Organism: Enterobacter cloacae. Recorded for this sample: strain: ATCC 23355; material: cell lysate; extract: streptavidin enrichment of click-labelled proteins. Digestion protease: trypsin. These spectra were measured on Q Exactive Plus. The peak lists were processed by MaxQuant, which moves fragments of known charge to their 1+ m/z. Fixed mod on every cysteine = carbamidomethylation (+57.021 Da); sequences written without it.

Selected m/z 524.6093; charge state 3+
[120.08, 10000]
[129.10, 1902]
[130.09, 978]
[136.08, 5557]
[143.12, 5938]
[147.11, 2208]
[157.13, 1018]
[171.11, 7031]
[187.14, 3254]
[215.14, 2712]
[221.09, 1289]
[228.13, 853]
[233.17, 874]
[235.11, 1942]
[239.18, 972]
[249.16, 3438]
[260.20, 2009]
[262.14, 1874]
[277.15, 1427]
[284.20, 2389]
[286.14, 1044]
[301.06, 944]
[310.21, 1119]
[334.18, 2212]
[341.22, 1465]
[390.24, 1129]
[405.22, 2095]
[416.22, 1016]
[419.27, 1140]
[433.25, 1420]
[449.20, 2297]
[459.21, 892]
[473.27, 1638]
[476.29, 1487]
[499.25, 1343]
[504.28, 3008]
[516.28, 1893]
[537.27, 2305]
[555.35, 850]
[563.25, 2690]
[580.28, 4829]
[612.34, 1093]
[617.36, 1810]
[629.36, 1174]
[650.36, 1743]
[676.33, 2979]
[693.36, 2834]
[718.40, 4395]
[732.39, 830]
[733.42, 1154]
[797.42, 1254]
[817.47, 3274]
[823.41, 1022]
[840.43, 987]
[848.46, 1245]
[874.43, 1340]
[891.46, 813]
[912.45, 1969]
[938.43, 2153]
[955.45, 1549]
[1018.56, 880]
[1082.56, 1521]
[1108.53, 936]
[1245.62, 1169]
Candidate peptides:
1) VALYGIDFLM[+15.9949]K[+43.0058]DK	very likely, 90%
Mods: oxidation on M10 and carbamylation on K11
Calculated monoisotopic mass: 1570.8065 Da
Error: -0.3 ppm
Matched intensity: 62%
Cleavages seen: 9 of 12
Observed mass: 1570.806 Da
Stretches of unproven order: V1-A2, Y4-G5, M10-K11
Labelled peaks:
* 147.11 = y1
* 262.14 = y2
* 580.28 = y4
* 693.36 = y5
* 840.43 = y6
* 955.45 = y7
* 171.11 = b2
* 284.20 = b3
* 504.28 = b5
* 732.39 = b7
* 129.10 = y1-H2O
* 130.09 = y1-NH3
* 416.22 = y3-NH3
* 516.28 = y4-CH4SO
* 563.25 = y4-NH3
* 629.36 = y5-CH4SO
* 676.33 = y5-NH3
* 823.41 = y6-NH3
* 891.46 = y7-CH4SO
* 938.43 = y7-NH3
* 1108.53 = y9-NH3
* 143.12 = a2
* 476.29 = a5
* 221.09 = internal YG
* 249.16 = internal LY-CO
* 277.15 = internal LY
* 286.14 = internal GID
* 334.18 = internal LYG
* 405.22 = internal ALYG
* 449.20 = internal YGID
* 120.08 = imm(F)
* 136.08 = imm(Y)